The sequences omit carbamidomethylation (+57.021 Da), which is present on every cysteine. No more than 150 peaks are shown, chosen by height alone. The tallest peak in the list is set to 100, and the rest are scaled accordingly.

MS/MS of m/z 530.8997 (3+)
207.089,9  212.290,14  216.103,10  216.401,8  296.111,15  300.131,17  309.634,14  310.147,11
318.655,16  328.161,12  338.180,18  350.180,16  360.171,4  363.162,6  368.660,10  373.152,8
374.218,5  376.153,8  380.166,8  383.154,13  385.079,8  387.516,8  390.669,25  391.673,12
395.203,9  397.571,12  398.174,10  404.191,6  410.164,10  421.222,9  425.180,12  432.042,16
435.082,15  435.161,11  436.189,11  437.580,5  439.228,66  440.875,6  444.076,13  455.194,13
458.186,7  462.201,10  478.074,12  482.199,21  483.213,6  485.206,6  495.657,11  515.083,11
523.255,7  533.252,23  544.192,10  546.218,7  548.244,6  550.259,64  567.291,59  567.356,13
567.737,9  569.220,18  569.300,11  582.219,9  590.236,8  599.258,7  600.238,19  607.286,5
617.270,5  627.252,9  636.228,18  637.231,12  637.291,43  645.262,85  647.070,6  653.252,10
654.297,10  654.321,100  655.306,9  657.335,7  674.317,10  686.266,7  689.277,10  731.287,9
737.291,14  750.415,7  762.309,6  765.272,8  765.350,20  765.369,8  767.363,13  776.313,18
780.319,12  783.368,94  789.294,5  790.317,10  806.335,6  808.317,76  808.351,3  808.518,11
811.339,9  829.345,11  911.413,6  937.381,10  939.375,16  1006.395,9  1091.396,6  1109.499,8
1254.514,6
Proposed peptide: TAHN(deam)GYYESQTYR
Confidence: 0.95
Next best: none close
Matched intensity: 47%
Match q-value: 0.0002
Protein match: 17 kDa surface antigen (CCNA_01386, A0A0H3C987)
Position in protein: 124-136
Organism: Caulobacter vibrioides
Neutral mass: 1589.677 Da
Order not fixed by the main ion series: T1-H3, Y12-R13
Peaks accounted for: 310.147 b3, 318.655 y5-H2O^2, 338.180 y2, 421.222 y3-H2O, 425.180 b4, 439.228 y3, 482.199 b5, 550.259 y4-NH3, 567.291 y4, 567.737 b10-H2O^2, 617.270 a6, 627.252 b11^2, 637.291 y5-NH3, 645.262 b6, 654.321 y5, 765.350 y6-H2O, 783.368 y6, 790.317 b7-H2O, 808.317 b7, 937.381 b8, 1006.395 b9-H2O, 1109.499 y8

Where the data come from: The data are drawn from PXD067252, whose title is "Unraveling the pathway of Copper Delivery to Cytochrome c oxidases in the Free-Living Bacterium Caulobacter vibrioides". Derived from Caulobacter vibrioides NA1000. Recorded for this sample: strain: NA1000; material: whole cells. Digestion was done with trypsin. MS instrument: timsTOF Pro.